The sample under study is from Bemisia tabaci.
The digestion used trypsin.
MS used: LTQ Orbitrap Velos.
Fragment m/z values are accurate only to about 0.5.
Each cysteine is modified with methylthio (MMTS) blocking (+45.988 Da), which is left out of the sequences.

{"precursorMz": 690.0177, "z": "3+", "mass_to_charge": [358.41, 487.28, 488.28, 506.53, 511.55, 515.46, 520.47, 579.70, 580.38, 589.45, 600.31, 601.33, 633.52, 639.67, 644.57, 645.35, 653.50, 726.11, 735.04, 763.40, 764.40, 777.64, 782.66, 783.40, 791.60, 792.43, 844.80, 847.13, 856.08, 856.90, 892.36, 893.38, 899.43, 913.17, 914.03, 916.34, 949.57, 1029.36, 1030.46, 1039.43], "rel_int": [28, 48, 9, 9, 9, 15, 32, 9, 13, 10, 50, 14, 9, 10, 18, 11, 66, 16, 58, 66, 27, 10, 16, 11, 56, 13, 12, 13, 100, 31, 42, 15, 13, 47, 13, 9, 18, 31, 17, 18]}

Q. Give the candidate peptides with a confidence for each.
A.
1. GITWNKDTLFEYLENPK (prob. 99%)

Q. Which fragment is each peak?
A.
358.41  y3
487.28  y4
600.31  y5
763.40  y6
892.36  y7
1039.43  y8
520.47  y8^2+
949.57  y15^2+
633.52  y15^3+
916.34  b8
1029.36  b9
515.46  b9^2+
653.50  b11^2+
735.04  b12^2+
791.60  b13^2+
856.08  b14^2+
913.17  b15^2+
847.13  b14-H2O^2+
899.43  y14^2+ or b8-NH3
488.28  y4 isotope
601.33  y5 isotope
764.40  y6 isotope
893.38  y7 isotope
1030.46  b9 isotope

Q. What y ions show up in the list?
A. y3, y4, y5, y6, y7, y8 and y15.

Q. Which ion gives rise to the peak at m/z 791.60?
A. The m/z 791.60 peak is b13^2+, meaning the first 13 residues (GITWNKDTLFEYL), charge 2+.